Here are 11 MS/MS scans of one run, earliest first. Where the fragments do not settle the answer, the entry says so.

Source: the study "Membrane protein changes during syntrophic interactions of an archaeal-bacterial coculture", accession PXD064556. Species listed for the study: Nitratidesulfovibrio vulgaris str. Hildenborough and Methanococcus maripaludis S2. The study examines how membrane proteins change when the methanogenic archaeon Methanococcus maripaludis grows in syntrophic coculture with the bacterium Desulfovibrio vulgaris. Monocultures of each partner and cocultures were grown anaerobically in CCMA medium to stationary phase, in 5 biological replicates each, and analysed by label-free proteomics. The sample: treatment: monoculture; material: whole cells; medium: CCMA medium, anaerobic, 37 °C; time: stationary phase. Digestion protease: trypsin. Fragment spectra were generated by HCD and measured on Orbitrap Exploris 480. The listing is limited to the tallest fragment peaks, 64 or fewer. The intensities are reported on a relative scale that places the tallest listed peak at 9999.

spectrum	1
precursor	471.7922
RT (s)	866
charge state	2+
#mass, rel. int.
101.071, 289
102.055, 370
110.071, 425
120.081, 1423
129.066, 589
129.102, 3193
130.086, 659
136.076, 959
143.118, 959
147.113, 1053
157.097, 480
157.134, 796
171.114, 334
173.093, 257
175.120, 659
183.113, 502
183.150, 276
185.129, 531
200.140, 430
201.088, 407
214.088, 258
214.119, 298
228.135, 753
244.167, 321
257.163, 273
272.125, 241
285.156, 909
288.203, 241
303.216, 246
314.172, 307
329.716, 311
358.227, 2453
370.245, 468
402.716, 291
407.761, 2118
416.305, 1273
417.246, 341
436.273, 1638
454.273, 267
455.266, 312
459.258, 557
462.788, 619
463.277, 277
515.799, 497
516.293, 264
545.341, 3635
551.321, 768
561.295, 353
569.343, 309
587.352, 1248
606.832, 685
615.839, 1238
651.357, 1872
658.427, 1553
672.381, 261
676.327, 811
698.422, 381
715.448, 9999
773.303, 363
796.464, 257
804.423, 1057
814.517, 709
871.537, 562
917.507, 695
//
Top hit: K(ac)NLERLK 50% or none of these 50%
Fragment ions:
- immonium E, 102.055
- y1-H2O, 129.102
- y1-NH3, 130.086
- a1, 143.118
- y1, 147.113
- a2, 257.163
- b2, 285.156
- y5²⁺, 329.716
- a3, 370.245
- parent-H2O²⁺, 462.788
- parent-NH3²⁺, 463.277
- y4, 545.341
- y5, 658.427
- b6, 796.464
Probable co-eluting peptide: LAEALLKDEKER, 3+, precursor 472.27. Ions: y1 175.120, b2 185.129, b3 314.172, y4 561.295, y5 676.327, y6 804.423, y7 917.507

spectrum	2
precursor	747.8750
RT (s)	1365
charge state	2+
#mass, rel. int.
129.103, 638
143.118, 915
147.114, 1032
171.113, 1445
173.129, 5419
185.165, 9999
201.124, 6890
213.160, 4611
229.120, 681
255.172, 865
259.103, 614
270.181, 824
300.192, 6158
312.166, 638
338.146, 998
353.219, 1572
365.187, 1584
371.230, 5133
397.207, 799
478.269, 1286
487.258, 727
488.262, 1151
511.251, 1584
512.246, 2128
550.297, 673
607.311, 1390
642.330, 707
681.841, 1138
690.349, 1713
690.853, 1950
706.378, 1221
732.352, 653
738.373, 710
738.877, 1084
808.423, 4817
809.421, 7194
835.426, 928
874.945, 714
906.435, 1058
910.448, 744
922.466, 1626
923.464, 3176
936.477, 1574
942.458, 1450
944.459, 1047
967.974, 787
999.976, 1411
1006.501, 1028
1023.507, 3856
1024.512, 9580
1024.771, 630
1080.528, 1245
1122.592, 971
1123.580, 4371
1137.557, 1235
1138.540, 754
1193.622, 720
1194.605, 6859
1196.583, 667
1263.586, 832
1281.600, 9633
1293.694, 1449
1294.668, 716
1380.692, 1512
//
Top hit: none found
A peptide near this m/z would explain some peaks: IVSGGGSTEVELSMK, 2+, precursor 747.38. Ions: y1 147.114, b2 213.160, b3 300.192, y3 365.187, y4 478.269, y5 607.311, y6 706.378, y7 835.426, y8 936.477, y9 1023.507, y10 1080.528, y13 1281.600

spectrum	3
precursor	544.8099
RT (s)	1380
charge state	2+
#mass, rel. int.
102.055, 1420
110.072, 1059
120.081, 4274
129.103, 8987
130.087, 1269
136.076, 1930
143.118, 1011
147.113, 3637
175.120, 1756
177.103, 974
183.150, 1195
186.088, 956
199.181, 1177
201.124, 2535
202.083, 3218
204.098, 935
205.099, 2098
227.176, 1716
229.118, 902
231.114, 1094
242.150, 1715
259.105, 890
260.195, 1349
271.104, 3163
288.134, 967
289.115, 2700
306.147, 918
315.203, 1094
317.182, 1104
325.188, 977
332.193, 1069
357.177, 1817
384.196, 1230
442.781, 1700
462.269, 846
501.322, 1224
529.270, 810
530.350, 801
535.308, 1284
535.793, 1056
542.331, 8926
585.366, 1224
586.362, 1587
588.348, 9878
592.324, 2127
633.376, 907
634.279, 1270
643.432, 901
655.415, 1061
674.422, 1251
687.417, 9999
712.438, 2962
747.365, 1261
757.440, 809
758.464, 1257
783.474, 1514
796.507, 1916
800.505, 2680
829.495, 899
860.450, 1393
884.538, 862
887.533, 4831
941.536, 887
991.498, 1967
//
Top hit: FGTAGIPINAK 99%
Fragment ions:
- immonium F, 120.081
- y1-H2O, 129.103
- y1-NH3, 130.087
- y1, 147.113
- a2, 177.103
- y2-NH3, 201.124
- b2, 205.099
- AGI internal, 242.150
- b3-H2O, 288.134
- b3, 306.147
- PIN internal, 325.188
- y3, 332.193
- y10-H2O²⁺, 462.269
- b6-H2O, 529.270
- y5, 542.331
- y6, 655.415
- y7, 712.438
- y8, 783.474
- y10, 941.536

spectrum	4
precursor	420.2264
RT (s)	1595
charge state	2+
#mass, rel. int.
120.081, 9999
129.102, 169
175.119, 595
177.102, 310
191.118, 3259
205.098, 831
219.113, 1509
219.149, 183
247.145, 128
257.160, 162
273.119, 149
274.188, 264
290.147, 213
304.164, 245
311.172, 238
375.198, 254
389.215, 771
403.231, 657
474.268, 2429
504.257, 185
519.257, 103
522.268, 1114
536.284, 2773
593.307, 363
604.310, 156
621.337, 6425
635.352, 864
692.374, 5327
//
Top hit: FGVFVDR 98%
Fragment ions:
- immonium F, 120.081
- y1, 175.119
- a2, 177.102
- b2, 205.098
- VF-CO internal, 219.149
- VF internal, 247.145
- y2-NH3, 273.119
- y2, 290.147
- b3, 304.164
- y3, 389.215
- y4-NH3, 519.257
- y4, 536.284
- y5, 635.352
- y6, 692.374

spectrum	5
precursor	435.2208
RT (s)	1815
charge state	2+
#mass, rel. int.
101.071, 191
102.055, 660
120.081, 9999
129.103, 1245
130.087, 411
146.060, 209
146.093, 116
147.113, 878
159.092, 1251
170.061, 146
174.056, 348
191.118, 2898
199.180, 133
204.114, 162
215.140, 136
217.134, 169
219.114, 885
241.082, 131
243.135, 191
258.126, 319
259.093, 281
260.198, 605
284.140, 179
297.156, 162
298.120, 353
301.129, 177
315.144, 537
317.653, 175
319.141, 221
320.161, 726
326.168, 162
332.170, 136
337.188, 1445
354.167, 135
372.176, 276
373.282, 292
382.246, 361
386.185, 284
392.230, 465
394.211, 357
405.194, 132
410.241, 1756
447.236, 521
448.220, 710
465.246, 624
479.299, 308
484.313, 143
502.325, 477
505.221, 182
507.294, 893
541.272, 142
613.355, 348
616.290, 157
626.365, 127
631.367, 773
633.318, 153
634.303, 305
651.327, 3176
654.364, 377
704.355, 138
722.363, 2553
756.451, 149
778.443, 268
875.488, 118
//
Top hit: no reliable match

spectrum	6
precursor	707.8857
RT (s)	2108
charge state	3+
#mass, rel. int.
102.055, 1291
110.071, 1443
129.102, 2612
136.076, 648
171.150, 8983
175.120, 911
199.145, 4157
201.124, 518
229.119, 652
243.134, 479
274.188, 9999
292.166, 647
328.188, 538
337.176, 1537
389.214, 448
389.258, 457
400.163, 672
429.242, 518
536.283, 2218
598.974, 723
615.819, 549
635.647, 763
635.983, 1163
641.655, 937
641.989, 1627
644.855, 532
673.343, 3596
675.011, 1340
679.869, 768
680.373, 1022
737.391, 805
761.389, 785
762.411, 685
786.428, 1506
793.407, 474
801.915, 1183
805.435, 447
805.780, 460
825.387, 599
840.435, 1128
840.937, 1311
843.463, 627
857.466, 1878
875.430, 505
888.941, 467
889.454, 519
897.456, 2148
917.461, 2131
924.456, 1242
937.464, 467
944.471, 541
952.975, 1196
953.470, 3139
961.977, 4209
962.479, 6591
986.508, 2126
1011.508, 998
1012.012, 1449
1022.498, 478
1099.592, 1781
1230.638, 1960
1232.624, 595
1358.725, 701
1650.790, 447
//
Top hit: no confident match
A peptide near this m/z would explain some peaks: VVENGTYKMLEALHFDVR, 3+, precursor 707.70. Ions: y1 175.120, b2 199.145, y2 274.188, b3 328.188, y3 389.214, y4 536.283, y5 673.343, y6 786.428, y7 857.466, y8 986.508, b9 1022.498, y9 1099.592, y10 1230.638, y11 1358.725

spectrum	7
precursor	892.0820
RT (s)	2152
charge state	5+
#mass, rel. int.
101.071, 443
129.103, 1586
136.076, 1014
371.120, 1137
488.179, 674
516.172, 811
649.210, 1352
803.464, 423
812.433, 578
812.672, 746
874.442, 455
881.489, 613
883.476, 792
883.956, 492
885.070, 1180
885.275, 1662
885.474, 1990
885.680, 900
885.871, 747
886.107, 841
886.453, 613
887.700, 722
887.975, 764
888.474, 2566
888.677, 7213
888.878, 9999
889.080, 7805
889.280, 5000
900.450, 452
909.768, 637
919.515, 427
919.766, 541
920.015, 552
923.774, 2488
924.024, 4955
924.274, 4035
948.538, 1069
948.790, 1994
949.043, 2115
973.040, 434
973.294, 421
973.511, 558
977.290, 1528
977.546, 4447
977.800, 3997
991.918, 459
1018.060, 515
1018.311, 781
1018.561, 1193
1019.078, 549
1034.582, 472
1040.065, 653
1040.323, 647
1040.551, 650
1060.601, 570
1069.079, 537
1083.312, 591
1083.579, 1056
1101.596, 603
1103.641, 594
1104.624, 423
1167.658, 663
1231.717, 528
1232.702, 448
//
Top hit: unassigned

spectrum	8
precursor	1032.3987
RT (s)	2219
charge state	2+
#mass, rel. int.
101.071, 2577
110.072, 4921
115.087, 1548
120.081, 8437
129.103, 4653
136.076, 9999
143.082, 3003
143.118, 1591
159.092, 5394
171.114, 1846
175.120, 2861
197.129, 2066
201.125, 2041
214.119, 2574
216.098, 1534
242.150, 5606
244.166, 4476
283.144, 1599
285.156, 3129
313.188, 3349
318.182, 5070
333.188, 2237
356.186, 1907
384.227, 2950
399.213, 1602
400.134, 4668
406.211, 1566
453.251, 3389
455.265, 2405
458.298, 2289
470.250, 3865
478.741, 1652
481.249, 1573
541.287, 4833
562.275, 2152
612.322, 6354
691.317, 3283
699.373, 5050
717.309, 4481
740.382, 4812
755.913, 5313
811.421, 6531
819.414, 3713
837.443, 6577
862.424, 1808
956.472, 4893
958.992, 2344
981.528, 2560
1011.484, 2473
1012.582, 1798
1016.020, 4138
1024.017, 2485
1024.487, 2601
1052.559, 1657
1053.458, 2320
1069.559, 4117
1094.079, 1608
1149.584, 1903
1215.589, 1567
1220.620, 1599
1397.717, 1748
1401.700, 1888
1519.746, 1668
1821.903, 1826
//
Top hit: none found

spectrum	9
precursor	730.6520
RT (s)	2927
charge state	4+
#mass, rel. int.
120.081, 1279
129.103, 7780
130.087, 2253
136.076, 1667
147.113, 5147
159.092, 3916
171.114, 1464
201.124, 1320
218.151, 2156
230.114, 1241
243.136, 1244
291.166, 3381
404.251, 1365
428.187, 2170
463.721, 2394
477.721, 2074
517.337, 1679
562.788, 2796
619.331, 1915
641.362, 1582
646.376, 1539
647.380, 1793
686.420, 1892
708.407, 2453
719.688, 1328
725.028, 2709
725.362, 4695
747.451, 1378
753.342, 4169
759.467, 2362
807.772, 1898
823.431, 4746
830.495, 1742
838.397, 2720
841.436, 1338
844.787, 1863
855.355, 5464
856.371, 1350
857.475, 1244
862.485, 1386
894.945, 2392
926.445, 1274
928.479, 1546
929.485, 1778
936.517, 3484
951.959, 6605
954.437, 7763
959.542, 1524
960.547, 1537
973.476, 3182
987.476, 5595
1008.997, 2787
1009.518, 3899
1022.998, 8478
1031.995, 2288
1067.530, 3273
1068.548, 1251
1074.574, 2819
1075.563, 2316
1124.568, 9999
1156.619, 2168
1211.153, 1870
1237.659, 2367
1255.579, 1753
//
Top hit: LGVTQGTVSNHISVLEKFFDAQLFLR 60% or none of these 40%
Fragment ions:
- immonium F, 120.081
- b2, 171.114
- y6, 747.451
- y21³⁺, 807.772
- y7, 862.485
- y9, 1156.619
- y21²⁺, 1211.153
Probable co-eluting peptide: KNGELVEASWDEALELISGK, 3+, precursor 730.04. Ions: y1 147.113, y3 291.166, y4 404.251, y5 517.337, b6 641.362, y6 646.376, y7 759.467, b9 928.479, y9 959.542, y10 1074.574

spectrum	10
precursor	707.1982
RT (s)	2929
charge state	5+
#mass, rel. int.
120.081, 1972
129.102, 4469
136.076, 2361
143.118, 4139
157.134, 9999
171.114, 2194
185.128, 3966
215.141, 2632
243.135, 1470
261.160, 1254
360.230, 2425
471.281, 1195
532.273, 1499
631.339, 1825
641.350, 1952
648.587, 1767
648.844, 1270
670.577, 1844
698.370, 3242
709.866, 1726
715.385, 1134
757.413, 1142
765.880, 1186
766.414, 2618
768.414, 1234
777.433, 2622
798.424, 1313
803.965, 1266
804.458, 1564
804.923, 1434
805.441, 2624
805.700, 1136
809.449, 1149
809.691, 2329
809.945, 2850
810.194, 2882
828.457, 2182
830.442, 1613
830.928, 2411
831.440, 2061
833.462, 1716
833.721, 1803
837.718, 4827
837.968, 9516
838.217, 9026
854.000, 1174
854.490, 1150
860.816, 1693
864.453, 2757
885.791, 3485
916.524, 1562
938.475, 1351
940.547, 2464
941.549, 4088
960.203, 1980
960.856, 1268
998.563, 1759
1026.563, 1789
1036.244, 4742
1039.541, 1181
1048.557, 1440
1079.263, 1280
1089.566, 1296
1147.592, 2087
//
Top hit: AILENLNALSKKWTDEVLVLHEVLEIEKER 55% or none of these 45%
Fragment ions:
- a2, 157.134
- b2, 185.128
- y10²⁺, 641.350
- b7, 768.414
- y13²⁺, 803.965
- y21³⁺, 860.816
- y7, 916.524
- y24³⁺, 960.203
- y8-NH3, 998.563

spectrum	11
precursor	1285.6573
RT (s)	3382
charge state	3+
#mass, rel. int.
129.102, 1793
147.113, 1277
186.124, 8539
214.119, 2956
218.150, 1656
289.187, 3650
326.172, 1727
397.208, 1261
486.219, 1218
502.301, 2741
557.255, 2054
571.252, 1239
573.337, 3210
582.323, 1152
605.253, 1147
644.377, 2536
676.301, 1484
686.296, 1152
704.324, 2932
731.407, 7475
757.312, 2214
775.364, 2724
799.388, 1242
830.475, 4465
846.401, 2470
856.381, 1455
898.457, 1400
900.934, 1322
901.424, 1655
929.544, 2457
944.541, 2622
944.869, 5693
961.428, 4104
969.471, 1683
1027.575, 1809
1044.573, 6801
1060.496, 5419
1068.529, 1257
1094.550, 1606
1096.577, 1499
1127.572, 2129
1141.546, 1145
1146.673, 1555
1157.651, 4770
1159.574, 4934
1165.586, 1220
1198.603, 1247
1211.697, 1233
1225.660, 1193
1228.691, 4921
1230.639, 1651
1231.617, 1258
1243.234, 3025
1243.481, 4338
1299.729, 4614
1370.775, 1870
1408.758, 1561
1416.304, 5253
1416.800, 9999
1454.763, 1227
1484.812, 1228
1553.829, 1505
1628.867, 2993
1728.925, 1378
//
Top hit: not identified